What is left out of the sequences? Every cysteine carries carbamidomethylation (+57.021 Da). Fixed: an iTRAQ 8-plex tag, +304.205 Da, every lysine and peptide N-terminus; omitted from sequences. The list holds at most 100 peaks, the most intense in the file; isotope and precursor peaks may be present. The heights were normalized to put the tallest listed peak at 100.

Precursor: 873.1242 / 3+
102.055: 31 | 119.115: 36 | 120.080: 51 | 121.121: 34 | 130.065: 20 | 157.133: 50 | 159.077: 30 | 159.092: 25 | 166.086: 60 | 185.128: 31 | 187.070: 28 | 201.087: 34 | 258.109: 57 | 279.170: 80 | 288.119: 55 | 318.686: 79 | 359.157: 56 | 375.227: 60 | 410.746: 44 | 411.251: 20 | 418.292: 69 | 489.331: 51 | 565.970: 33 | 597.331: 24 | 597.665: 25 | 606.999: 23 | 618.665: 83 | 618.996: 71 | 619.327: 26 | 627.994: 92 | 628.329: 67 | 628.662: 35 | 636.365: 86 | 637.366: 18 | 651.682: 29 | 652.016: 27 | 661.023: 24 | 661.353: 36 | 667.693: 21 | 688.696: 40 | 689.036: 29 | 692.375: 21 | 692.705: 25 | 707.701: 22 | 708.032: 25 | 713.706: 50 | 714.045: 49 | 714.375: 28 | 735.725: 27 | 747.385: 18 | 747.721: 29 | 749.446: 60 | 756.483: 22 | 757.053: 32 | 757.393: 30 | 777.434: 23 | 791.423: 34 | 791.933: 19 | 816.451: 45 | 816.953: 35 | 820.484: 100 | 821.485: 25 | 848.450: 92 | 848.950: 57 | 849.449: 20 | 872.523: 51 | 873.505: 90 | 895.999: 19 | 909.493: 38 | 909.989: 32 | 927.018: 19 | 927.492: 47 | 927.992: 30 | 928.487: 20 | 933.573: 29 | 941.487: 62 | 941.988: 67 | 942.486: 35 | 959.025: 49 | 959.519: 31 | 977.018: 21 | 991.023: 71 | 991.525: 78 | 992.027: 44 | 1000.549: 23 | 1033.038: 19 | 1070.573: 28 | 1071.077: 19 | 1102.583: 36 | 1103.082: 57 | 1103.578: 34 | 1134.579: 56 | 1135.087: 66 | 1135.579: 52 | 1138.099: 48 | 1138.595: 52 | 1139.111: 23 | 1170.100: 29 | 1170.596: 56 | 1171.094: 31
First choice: LAM(ox)LAIGGM(ox)IHHNWVTGEALF 0.99
Formula: C112[13C]7H185N30[15N]O31S2
Calculated monoisotopic mass: 2616.3499 Da
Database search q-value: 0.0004
Species: Phaeodactylum tricornutum
Observed mass: 2616.351 Da
Order not fixed by the main ion series: G7-H12, T16-E18
Explained peaks: 102.06 = Imm-E; 119.12 = tag reporter; 121.12 = tag reporter; 159.09 = Imm-W; 166.09 = y1; 258.11 = int(GEA); 279.17 = y2; 288.12 = int(TGE); 359.16 = int(TGEA); 418.29 = b1; 489.33 = b2; 636.37 = b3; 637.37 = b3 isotope; 749.45 = b4; 791.42 = b12^2+; 820.48 = b5; 821.49 = b5 isotope; 848.45 = b13^2+; 848.95 = b13^2+ isotope; 849.45 = b13^2+ 2nd isotope; 933.57 = b6; 941.49 = b14^2+; 941.99 = b14^2+ isotope; 942.49 = b14^2+ 2nd isotope; 991.02 = b15^2+; 991.53 = b15^2+ isotope; 992.03 = b15^2+ 2nd isotope; 1033.04 = b16-17^2+; 1134.58 = b18^2+; 1135.09 = b18^2+ isotope; 1135.58 = b18^2+ 2nd isotope; 1170.10 = b19^2+; 1170.60 = b19^2+ isotope; 1171.09 = b19^2+ 2nd isotope

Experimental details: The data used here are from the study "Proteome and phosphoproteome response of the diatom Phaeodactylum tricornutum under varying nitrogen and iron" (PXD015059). Material from Phaeodactylum tricornutum was analysed. The sample: material: cells. Enzyme used for proteolysis: trypsin. Instrument of acquisition: LTQ Orbitrap Velos.